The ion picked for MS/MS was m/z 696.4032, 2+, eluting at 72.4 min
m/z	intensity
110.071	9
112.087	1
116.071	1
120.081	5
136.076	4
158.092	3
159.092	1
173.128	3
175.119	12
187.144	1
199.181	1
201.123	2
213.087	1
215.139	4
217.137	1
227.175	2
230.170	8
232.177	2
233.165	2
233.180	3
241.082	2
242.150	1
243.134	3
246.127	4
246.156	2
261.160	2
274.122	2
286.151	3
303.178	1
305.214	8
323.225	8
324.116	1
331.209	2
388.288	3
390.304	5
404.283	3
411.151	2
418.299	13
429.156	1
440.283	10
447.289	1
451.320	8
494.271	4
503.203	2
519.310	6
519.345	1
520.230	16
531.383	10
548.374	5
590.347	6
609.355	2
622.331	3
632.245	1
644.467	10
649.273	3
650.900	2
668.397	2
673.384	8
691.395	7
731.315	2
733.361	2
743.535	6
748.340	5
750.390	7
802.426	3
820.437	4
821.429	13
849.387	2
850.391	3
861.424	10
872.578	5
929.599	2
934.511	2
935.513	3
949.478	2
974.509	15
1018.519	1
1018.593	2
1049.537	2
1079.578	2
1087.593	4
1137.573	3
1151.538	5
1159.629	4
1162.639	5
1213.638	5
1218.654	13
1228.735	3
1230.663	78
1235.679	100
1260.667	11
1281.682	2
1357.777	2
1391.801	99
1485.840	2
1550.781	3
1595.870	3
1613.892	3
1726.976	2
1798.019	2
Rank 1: (tmtpro)-LIIVEGC(cam)QR
Probability correct: 0.99
Also possible: none found
Error: -0.6 ppm | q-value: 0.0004
Fragment ions:
- 112.087: imm. R-NH3
- 158.092: y1-NH3
- 175.119: y1
- 286.151: y2-NH3
- 303.178: y2
- 305.214: cleaved tag
- 390.304: a1
- 418.299: b1
- 503.203: y4-NH3
- 520.230: y4
- 531.383: b2
- 632.245: y5-NH3
- 644.467: b3
- 649.273: y5
- 731.315: y6-NH3
- 743.535: b4
- 748.340: y6
- 861.424: y7
- 872.578: b5
- 929.599: b6
- 974.509: y8
- 1391.801: prec
Further peaks fit a co-eluting peptide: (tmtpro)-VDATEESDLAQQYGVR (3+, m/z 695.69): y3 331.209, y4 494.271, b2 519.310, b3 590.347, y5 622.331, b4 691.395, y6 750.390, b5 820.437, y7 821.429, y8 934.511, b6 949.478, y9 1049.537, b8 1151.538

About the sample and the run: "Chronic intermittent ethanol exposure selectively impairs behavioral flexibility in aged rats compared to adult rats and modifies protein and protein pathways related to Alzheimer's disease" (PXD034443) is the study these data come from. The origin of the sample is Rattus norvegicus. The sample: material: hippocampus; time: young adult (8 weeks old at start); tmt mix: ethanol gavage and water gavage rats; fraction: 9. Digestion protease: trypsin. Instrument = Q Exactive HF.